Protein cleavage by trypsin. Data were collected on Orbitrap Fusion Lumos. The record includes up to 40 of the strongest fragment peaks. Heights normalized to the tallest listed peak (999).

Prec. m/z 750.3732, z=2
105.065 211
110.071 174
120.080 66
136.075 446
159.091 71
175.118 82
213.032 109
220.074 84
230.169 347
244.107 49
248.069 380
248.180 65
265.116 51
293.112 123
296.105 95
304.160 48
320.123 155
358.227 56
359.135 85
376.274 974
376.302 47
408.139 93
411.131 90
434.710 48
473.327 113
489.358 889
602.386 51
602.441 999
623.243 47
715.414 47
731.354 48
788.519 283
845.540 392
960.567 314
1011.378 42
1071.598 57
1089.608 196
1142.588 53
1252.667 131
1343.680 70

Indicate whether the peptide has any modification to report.
Yes. To report: carbamidomethylation on C2 and a TMT 6/10/11-plex tag on K10.

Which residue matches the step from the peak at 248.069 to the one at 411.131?
The step is 163.062; tyrosine (Y) has residue mass 163.063 and matches it.

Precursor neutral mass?
First m/z − 1.00728, then × 2: 1498.732 Da.

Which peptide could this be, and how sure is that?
{"SC[Carbamidomethyl]YEDGWLIK[TMT6plex]": "high"}

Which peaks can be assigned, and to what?
136.075: imm(Y), 159.091: imm(W), 220.074: a2, 230.169: whole tag, 244.107: internal-GW, 248.069: b2, 265.116: internal-YE-CO, 293.112: internal-YE, 359.135: internal-DGW, 376.274: y1, 408.139: internal-YED, 411.131: b3, 489.358: y2, 602.441: y3, 788.519: y4, 845.540: y5, 960.567: y6, 1011.378: b8, 1071.598: y7-H2O, 1089.608: y7, 1252.667: y8

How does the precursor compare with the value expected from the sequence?
The calculated value is m/z 750.3737, and the resulting error is -0.7 ppm.

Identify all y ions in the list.
y1, y2, y3, y4, y5, y6, y7 and y8.

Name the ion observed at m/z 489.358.
The peak at m/z 489.358 belongs to y2, i.e. the last 2 residues (IK), charge 1+.

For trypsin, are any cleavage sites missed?
The peptide contains none.